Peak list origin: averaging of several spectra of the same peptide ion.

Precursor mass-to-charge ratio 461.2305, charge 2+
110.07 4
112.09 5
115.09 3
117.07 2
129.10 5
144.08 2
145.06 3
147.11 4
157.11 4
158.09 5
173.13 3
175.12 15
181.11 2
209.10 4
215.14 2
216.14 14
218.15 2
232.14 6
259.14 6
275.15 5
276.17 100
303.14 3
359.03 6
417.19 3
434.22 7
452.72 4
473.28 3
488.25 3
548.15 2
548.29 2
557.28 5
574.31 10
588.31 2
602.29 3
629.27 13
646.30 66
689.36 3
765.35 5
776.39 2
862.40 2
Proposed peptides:
- RYNPDTR, very high
PTMs: none
Elemental formula: C38H60N14O13
Monoisotopic mass: 920.4464 Da
Intensity explained: 71%
Bond coverage: 5 of 6
Protein match: Nicotinate-nucleotide pyrophosphorylase [carboxylating] (nadC, P30011)
Peak identities: y2 (276.17) | b5 (646.30) | y1 (175.12) | b5-NH3 (629.27) | b3 (434.22) | y2-NH3 (259.14) | imm. R-NH3 (112.09) | y6 (765.35) | y1-NH3 (158.09) | precursor-NH3 2+ (452.72) | y1-H2O (157.11) | y5 (602.29) | b2-NH3 (303.14) | b3-NH3 (417.19) | y4 (488.25)

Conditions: In terms of species, the sample is from Escherichia coli. How were the ions fragmented? By HCD.